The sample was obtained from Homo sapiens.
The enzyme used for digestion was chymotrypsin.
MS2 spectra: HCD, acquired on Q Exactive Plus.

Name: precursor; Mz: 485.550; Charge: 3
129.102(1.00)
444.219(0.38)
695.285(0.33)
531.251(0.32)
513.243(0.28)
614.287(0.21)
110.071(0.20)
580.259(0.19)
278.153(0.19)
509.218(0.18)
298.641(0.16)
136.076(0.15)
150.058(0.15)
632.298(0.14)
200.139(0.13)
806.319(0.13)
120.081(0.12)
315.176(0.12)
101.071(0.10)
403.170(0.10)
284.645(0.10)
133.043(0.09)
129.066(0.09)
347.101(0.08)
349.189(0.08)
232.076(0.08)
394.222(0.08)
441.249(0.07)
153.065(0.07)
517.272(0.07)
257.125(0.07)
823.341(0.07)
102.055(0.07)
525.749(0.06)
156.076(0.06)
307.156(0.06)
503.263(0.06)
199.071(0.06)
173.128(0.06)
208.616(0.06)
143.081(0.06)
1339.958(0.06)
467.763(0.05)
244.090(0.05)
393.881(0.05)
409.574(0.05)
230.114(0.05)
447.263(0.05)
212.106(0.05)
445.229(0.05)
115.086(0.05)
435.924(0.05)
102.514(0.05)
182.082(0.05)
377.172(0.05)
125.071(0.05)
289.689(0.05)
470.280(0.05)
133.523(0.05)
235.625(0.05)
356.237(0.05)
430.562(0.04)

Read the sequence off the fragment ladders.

In neutral form, the 3+ precursor at m/z 485.550 has a mass of 1453.628 Da.

y series (read from the C-terminus; start 19.018, water plus a proton):
y1 150.058: +131.040 = M
y2 278.153: +128.095 = K
y3 349.189: +71.036 = A
y4 509.218: +160.029 = C(+57.02)
y5 580.259: +71.041 = A
y6 695.285: +115.026 = D
y7 823.341: +128.056 = Q
MH+ minus the last y ion: 631.29 = an open gap

b ions read from the N-terminal end; the starting point is a proton (1.007):
b? 315.176: +314.169 = perhaps K + W (order unknown)
b? 444.219: +129.043 = E
b? 531.251: +87.032 = S
b? 632.298: +101.047 = T

Sequence with mass gaps: (314.169 Da)ESTQDAC[Carbamidomethyl]AKM.

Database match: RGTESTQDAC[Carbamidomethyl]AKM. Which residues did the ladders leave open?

The gap of 314.169 is RGT, calculated 314.170.
Peptide mass: 1453.629 Da (calculated).

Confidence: 99%
Explained peaks: 101.071 = imm(Q), 102.055 = imm(E), 133.043 = imm(C(cam)), 150.058 = y1, 200.139 = internal AK, 230.114 = internal TQ, 232.076 = internal AC[Carbamidomethyl], 244.090 = internal QD, 257.125 = b5-H2O²⁺, 278.153 = y2, 315.176 = b3, 347.101 = internal DAC[Carbamidomethyl], 349.189 = y3, 403.170 = y7-H2O²⁺, 444.219 = b4, 509.218 = y4, 513.243 = b5-H2O, 531.251 = b5, 580.259 = y5, 614.287 = b6-H2O, 632.298 = b6, 695.285 = y6, 806.319 = y7-NH3, 823.341 = y7